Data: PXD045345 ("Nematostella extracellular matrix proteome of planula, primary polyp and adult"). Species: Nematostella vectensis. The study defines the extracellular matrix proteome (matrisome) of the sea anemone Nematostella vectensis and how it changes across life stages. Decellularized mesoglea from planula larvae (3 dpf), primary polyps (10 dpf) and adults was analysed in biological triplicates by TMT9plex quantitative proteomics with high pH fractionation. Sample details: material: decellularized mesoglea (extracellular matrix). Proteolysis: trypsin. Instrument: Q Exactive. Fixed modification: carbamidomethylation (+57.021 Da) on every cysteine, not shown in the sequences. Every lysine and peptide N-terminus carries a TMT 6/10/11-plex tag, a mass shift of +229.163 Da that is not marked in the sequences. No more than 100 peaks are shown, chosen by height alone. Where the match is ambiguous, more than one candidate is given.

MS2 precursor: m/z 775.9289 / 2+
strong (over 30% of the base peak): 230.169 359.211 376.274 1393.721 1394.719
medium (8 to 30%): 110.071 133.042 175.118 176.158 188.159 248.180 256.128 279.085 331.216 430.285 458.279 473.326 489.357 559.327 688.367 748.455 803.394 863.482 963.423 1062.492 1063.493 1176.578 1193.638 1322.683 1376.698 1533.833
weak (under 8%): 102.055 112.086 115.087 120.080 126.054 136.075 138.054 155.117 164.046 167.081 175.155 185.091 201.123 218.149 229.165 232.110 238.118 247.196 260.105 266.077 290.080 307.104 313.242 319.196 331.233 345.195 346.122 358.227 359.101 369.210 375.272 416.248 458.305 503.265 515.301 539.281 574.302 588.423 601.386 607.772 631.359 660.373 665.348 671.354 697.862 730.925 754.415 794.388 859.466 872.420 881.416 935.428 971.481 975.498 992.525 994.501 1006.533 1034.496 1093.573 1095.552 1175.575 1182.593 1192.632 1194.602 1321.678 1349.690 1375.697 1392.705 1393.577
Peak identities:
376.27 y1 +K
489.36 y2 +I
588.42 y3 +V
748.46 y4 +C
863.48 y5 +D
992.53 y6 +E
1093.57 y7 +T
1192.63 y8 +V
359.21 b1 +E
458.28 b2 +V
559.33 b3 +T
688.37 b4 +E
803.39 b5 +D
963.42 b6 +C
1062.49 b7 +V
1175.58 b8 +I
975.50 y6-NH3
331.22 a1
430.29 a2
660.37 a4
935.43 a6
1034.50 a7
346.12 internal-TED
102.06 imm(E)
133.04 imm(C(cam))
230.17 tag ion
Sequence: EVTEDCVIK (0.99)
Modified residues: only the fixed ones; Monoisotopic mass: 1549.8427 Da; Error: +0.3 ppm; Share of listed intensity explained: 52%; Bond coverage: 8 of 8; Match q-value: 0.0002; Source protein: Uncharacterized protein (NEMVEDRAFT_v1g114170, A7SDE3); Position in protein: 338-346